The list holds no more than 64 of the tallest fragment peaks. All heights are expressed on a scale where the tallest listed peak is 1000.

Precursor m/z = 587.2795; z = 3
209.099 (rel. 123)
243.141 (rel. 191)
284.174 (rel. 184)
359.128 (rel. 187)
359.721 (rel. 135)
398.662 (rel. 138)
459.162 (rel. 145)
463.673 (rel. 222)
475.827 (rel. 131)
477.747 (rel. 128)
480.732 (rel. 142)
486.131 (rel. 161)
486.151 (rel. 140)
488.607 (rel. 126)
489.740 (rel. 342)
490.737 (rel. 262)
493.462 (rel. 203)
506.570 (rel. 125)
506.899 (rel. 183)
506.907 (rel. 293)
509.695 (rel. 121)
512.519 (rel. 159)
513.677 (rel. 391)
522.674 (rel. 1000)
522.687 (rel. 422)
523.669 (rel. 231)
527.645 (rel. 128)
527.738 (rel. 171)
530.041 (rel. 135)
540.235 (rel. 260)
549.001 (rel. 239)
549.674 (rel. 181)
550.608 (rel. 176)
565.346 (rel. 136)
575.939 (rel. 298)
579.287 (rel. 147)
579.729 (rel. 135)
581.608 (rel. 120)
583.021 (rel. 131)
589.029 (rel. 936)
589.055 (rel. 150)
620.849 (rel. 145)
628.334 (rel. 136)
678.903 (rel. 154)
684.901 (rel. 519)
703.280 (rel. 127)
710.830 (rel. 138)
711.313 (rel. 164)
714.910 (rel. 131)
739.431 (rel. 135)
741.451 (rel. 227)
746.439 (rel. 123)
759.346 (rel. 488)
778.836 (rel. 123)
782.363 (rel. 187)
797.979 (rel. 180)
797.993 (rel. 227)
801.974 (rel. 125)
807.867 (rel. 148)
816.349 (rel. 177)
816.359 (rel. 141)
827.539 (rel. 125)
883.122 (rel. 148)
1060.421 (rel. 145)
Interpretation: KNPPETDPTEHTEHK (0.85)
Elemental formula: C74H114N22O28
Monoisotopic mass: 1758.8173 Da
Matched intensity: 18%
Backbone bonds with an ion: 6 of 14
Protein match: Carboxylesterase 1C (Ces1c, P23953)
Protein positions: 540-554
Taxon: Mus musculus
Precursor neutral mass: 1758.817 Da
Order not fixed by the main ion series: P4-D7, P8-T9, E10-E13, H14-K15
Fragment annotation: 284.174 y(2) +HK, 489.740 y(8)++, 710.830 y(12)++, 759.346 y(13)++ +P, 506.570 y(13)+++, 816.359 y(14)++ +N, 243.141 b(2) +KN, 782.363 b(7), 490.737 b(9)++ +PT, 480.732 y(8)-H2O++, 807.867 y(14)-NH3++, 581.608 parent-NH3+++

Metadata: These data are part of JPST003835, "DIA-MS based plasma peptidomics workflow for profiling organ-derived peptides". Material from Mus musculus was analysed. The sample: material: liver; extract: endogenous peptide extract. No protease was used to prepare these peptides. For these measurements the instrument was timsTOF HT.